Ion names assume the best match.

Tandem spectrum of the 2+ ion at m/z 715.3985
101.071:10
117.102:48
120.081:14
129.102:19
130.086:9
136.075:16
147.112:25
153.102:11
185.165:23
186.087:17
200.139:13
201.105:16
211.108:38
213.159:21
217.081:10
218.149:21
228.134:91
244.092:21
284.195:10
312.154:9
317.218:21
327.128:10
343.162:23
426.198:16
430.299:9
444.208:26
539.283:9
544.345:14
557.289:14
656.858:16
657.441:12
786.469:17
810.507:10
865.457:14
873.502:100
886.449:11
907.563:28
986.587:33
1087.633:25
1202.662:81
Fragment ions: immonium Q (101.071) | y1-H2O (129.102) | y1-NH3 (130.086) | y1 (147.112) | int(IV-CO) (185.165) | a2 (200.139) | b2-NH3 (211.108) | int(IV) (213.159) | int(DT) (217.081) | y2 (218.149) | b2 (228.134) | int(QD) (244.092) | int(IVA) (284.195) | y3 (317.218) | b3 (343.162) | b4-H2O (426.198) | y4 (430.299) | b4 (444.208) | b5-H2O (539.283) | y5 (544.345) | b5 (557.289) | y12-H2O++ (656.858) | y7 (786.469) | y8 (873.502) | b8 (886.449) | y9 (986.587) | y10 (1087.633) | y11 (1202.662)
Top candidate: VQDTISELNIVAK - 0.99
Elemental formula: C62H108N16O22 | Share of listed intensity explained: 78% | Backbone bonds with an ion: 10 of 12 | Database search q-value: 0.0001 | Source protein: choline-phosphate cytidylyltransferase (Mp_3g13190, A0AAF6B0C0) | Location: 242-254 | Protein's organism: Marchantia polymorpha | Observed mass: 1428.782 Da

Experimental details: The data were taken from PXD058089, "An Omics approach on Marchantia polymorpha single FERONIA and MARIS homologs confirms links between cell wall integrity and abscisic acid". The sample is from Marchantia polymorpha. Experimental condition: run type: fraction series; material: thallus with rhizoids; pooled conditions: Tak-1, Tak-2, Mpfer-1, Mpmri-1; extract: strong cation exchange fractionation; fraction: SCX fraction 5. Digestion enzyme: trypsin. Which instrument and fragmentation? Q Exactive Plus and HCD.